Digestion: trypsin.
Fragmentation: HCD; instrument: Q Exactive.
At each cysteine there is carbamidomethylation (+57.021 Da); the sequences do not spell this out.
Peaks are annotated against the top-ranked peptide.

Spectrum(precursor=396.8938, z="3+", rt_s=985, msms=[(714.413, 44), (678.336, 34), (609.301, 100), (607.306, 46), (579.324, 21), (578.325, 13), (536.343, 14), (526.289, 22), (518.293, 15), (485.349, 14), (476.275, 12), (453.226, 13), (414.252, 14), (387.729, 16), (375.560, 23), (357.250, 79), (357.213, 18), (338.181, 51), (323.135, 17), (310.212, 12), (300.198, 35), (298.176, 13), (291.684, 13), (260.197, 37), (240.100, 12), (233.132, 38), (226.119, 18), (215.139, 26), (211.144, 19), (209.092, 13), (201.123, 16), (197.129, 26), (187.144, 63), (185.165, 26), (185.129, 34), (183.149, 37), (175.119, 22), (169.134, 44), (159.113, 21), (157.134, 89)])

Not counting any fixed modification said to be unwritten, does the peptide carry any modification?
Yes: oxidation on M1.

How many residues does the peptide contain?
Its length is 10 residues.

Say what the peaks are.
| m/z | ion |
|---|---|
| 260.20 | y2 |
| 357.25 | y3 |
| 485.35 | y4 |
| 300.20 | y5++ |
| 714.41 | y6 |
| 414.25 | y7++ |
| 291.68 | y5-NH3++ |
| 197.13 | b2-CH4SO |
| 298.18 | b3-CH4SO |
| 526.29 | b5-CH4SO |
| 233.13 | a2 |
| 375.56 | precursor-CH4SO+++ |

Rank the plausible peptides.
{"M(+15.99)ITIDNKPIK": "99%"}

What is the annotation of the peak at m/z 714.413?
The annotation at m/z 714.413 is y6, which stands for the last 6 residues (DNKPIK), charge 1+.

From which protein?
Ras-related protein RABB1c-like (LOC104232430, A0A1U7X2Q4, Nicotiana sylvestris), residues 47 to 56; number of other genes with the same peptide: 5.

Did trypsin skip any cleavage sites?
The peptide contains none.